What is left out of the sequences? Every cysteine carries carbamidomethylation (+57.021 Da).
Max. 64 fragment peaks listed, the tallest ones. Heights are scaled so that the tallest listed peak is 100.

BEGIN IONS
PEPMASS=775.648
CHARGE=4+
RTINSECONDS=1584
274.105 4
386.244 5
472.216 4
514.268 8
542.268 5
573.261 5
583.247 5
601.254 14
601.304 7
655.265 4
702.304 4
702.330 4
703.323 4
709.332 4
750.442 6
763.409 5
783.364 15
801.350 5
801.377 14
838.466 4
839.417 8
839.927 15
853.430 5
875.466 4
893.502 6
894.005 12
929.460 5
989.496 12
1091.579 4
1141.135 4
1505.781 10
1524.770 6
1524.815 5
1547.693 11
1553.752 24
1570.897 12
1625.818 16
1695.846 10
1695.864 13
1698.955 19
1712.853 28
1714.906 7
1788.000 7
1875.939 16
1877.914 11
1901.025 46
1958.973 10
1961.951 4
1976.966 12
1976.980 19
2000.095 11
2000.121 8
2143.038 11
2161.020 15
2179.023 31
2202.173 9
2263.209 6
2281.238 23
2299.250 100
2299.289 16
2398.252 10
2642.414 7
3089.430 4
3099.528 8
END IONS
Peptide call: SIEEENVPTTVDSGAADTTVKSPEKKPAAK
Match confidence: fairly high
Elemental formula: C131H219N35O51
Share of listed intensity explained: 37%
Backbone bonds with an ion: 10 of 29
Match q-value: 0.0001
Observed mass: 3098.563 Da
Order not fixed by the main ion series: S1-N6, G14-A15, D17-K26, P27-K30
Ions assigned:
  386.244 y4
  702.304 b6
  750.442 y14 2+
  783.364 b7-H2O
  801.377 b7
  893.502 y18 2+
  1141.135 y23-H2O 2+
  1570.897 y15
  1698.955 y17
  1901.025 y19
  2000.095 y20
  2202.173 y22
  2281.238 y23-H2O
  2299.250 y23

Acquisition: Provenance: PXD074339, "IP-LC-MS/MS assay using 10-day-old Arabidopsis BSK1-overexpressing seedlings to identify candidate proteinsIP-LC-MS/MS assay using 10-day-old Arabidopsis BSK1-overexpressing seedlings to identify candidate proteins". The sample under study is from Arabidopsis thaliana. Seedling proteins extracted in sucrose/Tris buffer, anti-GFP magnetic bead immunoprecipitation, DTT reduction, iodoacetamide alkylation, trypsin digestion; Easy-nLC 1200 coupled to timsTOF Pro LC-MS/MS. Sample conditions: material: seedlings; time: 10 days; extract: anti-GFP immunoprecipitation. Enzyme: trypsin. For these measurements the instrument was timsTOF Pro and fragmentation was done by CID.